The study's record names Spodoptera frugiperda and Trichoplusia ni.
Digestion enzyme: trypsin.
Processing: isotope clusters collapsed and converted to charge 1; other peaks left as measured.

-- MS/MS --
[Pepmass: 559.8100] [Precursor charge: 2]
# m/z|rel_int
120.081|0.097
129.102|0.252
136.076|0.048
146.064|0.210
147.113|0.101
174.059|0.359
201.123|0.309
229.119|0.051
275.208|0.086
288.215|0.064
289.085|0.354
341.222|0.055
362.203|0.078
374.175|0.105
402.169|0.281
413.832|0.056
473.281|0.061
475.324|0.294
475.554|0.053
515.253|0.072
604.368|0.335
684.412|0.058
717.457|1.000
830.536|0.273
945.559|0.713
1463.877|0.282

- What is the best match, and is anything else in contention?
  * [Acetyl]-MDIIESIKK (confidence 99%)

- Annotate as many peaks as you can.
  147.113	y1
275.208	y2
475.324	y4
604.368	y5
717.457	y6
830.536	y7
945.559	y8
473.281	y8 2+
174.059	b1
289.085	b2
402.169	b3
515.253	b4
129.102	y1-H2O
146.064	a1
374.175	a3
201.123	internal SI
229.119	internal DI

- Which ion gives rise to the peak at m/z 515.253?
  That's b4 at m/z 515.253, in other words the first 4 residues (MDII), charge 1+.